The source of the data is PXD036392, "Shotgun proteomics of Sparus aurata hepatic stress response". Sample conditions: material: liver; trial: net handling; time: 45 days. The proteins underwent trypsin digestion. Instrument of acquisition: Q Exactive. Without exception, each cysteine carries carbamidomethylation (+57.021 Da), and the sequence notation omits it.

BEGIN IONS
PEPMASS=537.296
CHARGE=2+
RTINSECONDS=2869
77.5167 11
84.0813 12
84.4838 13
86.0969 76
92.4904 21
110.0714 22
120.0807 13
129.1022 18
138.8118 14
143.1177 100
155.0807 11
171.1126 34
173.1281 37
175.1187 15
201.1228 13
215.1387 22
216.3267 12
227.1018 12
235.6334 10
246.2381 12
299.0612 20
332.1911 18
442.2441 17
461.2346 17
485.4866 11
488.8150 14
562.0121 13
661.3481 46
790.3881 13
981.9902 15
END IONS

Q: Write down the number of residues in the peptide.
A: The peptide has 10 residues.

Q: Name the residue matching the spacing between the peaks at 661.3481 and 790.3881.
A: Gap of 129.0400 observed, consistent with residue mass 129.0426 for glutamate (E).

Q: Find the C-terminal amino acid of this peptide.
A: Lysine [K].

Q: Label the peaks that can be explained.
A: 84.08 = immonium K-NH3, 86.10 = immonium L/I, 129.10 = y1-H2O, 143.12 = a2, 171.11 = b2, 173.13 = int(SL-CO), 201.12 = int(SL), 332.19 = y3, 461.23 = y4, 661.35 = y6, 790.39 = y7

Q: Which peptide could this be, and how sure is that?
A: AVLESLEGQK - almost certain

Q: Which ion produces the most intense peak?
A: Ion a2 is the peak at m/z 143.1177: the first 2 residues (AV), charge 1+, minus CO.

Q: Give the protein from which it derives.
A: Triokinase/FMN cyclase (TKFC, A0A671VJH6), residues 574 to 583.

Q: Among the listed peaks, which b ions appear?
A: b2.